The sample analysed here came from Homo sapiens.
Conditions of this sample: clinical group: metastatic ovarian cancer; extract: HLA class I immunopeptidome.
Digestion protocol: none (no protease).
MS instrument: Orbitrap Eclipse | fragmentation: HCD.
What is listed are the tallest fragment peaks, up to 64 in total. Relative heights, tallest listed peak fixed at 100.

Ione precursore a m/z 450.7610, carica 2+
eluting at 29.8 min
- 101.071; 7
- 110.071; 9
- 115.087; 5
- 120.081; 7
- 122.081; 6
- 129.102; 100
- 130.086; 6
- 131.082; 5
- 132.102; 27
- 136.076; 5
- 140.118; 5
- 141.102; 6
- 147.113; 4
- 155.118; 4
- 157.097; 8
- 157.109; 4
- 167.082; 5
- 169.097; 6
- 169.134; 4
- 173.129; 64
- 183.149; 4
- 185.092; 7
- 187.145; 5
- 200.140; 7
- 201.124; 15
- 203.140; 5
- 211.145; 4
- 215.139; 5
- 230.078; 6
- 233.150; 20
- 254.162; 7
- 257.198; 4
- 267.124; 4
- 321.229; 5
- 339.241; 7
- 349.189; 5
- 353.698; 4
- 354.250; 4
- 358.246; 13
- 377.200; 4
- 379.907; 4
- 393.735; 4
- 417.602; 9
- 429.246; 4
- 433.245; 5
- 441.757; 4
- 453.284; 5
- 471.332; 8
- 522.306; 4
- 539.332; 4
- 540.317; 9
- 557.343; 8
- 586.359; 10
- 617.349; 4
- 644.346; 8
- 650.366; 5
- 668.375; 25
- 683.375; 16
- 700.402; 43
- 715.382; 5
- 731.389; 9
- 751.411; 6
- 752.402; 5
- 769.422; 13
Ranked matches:
1) KPLGGSQTL: confident, 99%
Modified residues: none
From protein: Zinc finger protein 727 (ZNF727, A8MUV8)
Position in protein: 487-495
Taxon: Homo sapiens
Precursor neutral mass: 899.507 Da
Order taken from the database: K1-L3
Peaks accounted for:
132.102,y1
233.150,y2
339.241,b3
453.284,b5
540.317,b6
668.375,b7
769.422,b8
215.139,y2-H2O
321.229,b3-H2O
522.306,b6-H2O
650.366,b7-H2O
751.411,b8-H2O
752.402,b8-NH3
441.757,precursor-H2O^2
101.071,imm. Q